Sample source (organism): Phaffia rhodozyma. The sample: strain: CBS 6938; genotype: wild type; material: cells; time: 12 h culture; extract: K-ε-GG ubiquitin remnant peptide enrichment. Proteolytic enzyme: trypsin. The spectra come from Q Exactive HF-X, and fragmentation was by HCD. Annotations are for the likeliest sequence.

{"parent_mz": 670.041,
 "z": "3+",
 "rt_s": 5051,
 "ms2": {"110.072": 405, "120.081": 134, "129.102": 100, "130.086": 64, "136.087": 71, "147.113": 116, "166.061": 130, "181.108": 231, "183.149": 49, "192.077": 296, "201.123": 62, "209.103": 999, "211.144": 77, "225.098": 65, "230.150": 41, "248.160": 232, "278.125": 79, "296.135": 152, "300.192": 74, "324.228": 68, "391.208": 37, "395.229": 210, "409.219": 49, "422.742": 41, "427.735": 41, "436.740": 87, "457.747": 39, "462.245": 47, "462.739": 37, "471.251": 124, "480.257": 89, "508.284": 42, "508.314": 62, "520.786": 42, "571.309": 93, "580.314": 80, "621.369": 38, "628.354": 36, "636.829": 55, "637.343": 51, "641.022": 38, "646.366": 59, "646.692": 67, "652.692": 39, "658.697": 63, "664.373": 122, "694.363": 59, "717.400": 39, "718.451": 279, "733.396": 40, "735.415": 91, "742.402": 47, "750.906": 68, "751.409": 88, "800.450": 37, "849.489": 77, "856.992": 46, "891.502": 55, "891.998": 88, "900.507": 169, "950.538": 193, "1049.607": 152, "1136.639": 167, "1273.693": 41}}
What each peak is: 110.07 [imm H], 120.08 [imm F], 129.10 [y1-H2O], 130.09 [y1-NH3], 147.11 [y1], 181.11 [a2], 183.15 [int PL-CO], 201.12 [int SL], 209.10 [b2], 211.14 [int PL], 225.10 [int HS], 230.15 [y2-H2O], 248.16 [y2], 278.13 [b3-H2O], 296.14 [b3], 300.19 [int SLV], 324.23 [int PLL], 391.21 [b4-H2O], 395.23 [y3], 409.22 [b4], 427.74 [b8-H2O^2], 436.74 [b8^2], 471.25 [b9-H2O^2], 480.26 [b9^2], 508.28 [b5], 508.31 [y4], 520.79 [b10-H2O^2], 571.31 [b11-H2O^2], 580.31 [b11^2], 621.37 [b6], 636.83 [b12-H2O^2], 694.36 [b13^2], 717.40 [b7-H2O], 718.45 [y6], 735.42 [b7], 750.91 [b14^2], 751.41 [b14^2 isotope], 800.45 [y14^2], 849.49 [y7], 856.99 [y15^2], 891.50 [y16-H2O^2], 892.00 [y16-NH3^2], 900.51 [y16^2], 950.54 [y8], 1049.61 [y9], 1136.64 [y10], 1273.69 [y11]
Top hit: AHSLVLNHSVTMPLLFTK (very strong)
Mods: none
Monoisotopic mass: 2007.0976 Da
Matched intensity: 82%
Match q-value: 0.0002
Source protein: Mitochondrial/chloroplast ribosomal protein L17 (A0A0F7STC5)
Position in protein: 67-84
Protein's organism: Phaffia rhodozyma
Observed mass: 2007.101 Da
Residues whose order the peaks leave open: A1-H2